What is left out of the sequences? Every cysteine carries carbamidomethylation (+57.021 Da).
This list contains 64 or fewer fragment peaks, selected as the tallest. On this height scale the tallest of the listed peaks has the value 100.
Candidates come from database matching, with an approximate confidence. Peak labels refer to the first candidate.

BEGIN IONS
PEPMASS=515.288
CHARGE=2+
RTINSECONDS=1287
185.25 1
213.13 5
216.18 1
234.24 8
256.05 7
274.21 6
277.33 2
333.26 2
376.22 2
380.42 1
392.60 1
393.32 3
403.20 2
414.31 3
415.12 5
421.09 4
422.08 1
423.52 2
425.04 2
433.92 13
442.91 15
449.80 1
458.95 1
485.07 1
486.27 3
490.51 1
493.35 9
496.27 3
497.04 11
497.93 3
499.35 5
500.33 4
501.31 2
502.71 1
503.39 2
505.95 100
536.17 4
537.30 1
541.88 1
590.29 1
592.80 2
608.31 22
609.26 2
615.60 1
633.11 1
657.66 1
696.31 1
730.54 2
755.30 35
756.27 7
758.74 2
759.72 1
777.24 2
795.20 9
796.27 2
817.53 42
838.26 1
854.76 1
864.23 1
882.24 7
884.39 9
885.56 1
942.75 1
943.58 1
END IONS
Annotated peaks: 213.13 -> b2, 274.21 -> y2, 415.12 -> b4, 505.95 -> prec-H2O^2+, 730.54 -> y6, 817.53 -> y7
Call: IVSDNNIVR
Match confidence: 0.99
Not ruled out: none
Elemental formula: C43H76N14O15
Matched intensity: 40%

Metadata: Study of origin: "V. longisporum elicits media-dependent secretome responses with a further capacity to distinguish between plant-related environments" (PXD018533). Sample organism: Verticillium longisporum. The sample: strain: Vl43; material: culture supernatant (exoproteome); medium: simulated xylem medium; time: 4 days in test medium after 4 days pre-culture. The enzyme used for digestion was trypsin. Instrument and fragmentation method: LTQ Orbitrap Velos, CID. Fragments were measured at unit resolution, so match them within 0.5 m/z.